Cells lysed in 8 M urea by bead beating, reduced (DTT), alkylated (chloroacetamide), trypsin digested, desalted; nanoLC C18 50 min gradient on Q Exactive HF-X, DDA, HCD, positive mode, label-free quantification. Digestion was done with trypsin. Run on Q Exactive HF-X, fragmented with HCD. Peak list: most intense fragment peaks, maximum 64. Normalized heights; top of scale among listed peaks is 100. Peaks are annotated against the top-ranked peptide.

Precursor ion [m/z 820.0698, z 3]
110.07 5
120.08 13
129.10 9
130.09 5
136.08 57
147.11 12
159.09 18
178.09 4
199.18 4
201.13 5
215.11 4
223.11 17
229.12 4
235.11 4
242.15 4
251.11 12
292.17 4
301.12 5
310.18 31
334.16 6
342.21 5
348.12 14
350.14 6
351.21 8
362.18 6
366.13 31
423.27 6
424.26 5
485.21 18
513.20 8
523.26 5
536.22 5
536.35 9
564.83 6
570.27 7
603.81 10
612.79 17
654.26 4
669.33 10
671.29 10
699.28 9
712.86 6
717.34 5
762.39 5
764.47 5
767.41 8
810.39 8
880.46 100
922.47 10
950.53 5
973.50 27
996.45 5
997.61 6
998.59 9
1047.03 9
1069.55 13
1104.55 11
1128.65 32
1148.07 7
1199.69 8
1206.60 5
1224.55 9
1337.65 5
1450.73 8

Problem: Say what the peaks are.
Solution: 147.11 y1+ | 310.18 y2+ | 423.27 y3+ | 536.35 y4+ | 950.53 y8+ | 767.41 y13++ | 880.46 y15++ | 973.50 y16++ | 1047.03 y17++ | 1104.55 y18++ | 1148.07 y19++ | 251.11 b2+ | 366.13 b3+ | 513.20 b4+ | 699.28 b5+ | 129.10 y1-H2O+ | 130.09 y1-NH3+ | 292.17 y2-H2O+ | 348.12 b3-H2O+ | 223.11 a2+ | 485.21 a4+ | 671.29 a5+ | 201.13 internal DI-CO | 229.12 internal DI | 334.16 internal FW | 342.21 internal IDL | 350.14 internal SDF | 536.22 internal SDFW | 120.08 imm. F | 136.08 imm. Y | 159.09 imm. W

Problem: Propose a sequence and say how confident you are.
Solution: YSDFWPENRPTDADIDLIYK, probability 99%

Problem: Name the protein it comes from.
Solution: Sucrose phosphorylase (gtfA, A0AB35FY39, Leuconostoc gelidum), residues 115 to 134 (not unique: other genes encoding it, 2).

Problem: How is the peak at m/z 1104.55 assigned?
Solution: m/z 1104.55 is labelled y18++, which refers to the last 18 residues (DFWPENRPTDADIDLIYK), charge 2+.